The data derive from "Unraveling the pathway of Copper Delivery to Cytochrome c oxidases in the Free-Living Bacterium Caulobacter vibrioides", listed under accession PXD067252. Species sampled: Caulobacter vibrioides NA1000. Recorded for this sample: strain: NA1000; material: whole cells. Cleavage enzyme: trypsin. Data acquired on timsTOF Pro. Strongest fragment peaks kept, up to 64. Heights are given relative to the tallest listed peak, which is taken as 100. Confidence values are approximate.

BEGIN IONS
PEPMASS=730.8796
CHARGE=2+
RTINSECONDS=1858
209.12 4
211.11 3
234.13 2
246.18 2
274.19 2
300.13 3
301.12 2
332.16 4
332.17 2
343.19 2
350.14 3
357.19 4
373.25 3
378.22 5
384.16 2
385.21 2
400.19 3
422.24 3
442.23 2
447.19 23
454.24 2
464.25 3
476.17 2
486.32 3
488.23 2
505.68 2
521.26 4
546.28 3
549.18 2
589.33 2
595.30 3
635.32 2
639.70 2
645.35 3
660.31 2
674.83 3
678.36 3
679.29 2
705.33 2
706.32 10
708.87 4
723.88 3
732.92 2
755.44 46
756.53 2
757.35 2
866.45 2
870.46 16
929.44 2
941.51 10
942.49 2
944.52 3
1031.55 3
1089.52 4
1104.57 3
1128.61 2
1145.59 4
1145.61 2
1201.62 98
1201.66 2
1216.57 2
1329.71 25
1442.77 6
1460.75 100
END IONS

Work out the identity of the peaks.
| m/z | ion |
|---|---|
| 274.19 | y2 +VR |
| 373.25 | y3 +V |
| 755.44 | y7 |
| 378.22 | y7++ |
| 870.46 | y8 +D |
| 941.51 | y9 +A |
| 1104.57 | y10 +Y |
| 1201.62 | y11 +P |
| 1329.71 | y12 +K |
| 357.19 | b3 +MKP |
| 706.32 | b6 +YAD |
| 635.32 | b12-NH3++ |
| 1460.75 | parent |
| 332.16 | int(PYA) |
| 385.21 | int(GLDV) |
| 447.19 | int(PYAD) |

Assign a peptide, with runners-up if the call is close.
1. MKPYADPGLDVVR	99%

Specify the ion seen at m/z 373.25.
m/z 373.25: y3, the last 3 residues (VVR), charge 1+.